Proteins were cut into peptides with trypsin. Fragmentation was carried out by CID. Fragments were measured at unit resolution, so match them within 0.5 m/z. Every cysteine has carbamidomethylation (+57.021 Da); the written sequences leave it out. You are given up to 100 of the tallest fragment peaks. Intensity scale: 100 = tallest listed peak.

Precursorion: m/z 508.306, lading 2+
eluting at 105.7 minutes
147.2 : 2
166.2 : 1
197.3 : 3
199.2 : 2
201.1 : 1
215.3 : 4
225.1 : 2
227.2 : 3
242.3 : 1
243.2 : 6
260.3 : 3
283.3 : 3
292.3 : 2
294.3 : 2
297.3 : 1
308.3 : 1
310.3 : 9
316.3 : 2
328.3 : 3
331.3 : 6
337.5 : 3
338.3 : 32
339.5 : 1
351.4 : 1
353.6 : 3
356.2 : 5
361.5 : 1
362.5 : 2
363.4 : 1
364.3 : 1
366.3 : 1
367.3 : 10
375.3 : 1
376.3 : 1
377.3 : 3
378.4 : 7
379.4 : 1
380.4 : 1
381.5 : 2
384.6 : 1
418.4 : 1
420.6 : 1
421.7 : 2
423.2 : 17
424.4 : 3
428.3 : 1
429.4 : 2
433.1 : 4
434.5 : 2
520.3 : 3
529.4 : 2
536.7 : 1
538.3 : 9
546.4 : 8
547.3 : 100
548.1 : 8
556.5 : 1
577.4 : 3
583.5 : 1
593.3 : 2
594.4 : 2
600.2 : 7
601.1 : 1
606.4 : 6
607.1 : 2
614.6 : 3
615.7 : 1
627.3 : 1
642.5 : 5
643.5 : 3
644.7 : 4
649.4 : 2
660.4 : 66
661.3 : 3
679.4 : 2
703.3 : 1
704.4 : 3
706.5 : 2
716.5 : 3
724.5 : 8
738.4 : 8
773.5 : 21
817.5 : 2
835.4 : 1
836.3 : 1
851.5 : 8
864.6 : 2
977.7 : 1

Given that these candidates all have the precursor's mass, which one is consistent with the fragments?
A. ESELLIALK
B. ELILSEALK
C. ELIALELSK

B fits best. Matched b and y ion counts: 3 for A, 9 for B and 5 for C.

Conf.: 0.99
Peak annotations:
mz,ion
547.3,y5
660.4,y6
338.3,b3-H2O
773.5,y7
538.3,b5-H2O
851.5,b8-H2O
738.4,b7-H2O
331.3,y3
356.2,b3
642.5,y6-H2O
215.3,a2
328.3,a3
661.3,y6 isotope
260.3,y2
225.1,b2-H2O
529.4,y5-H2O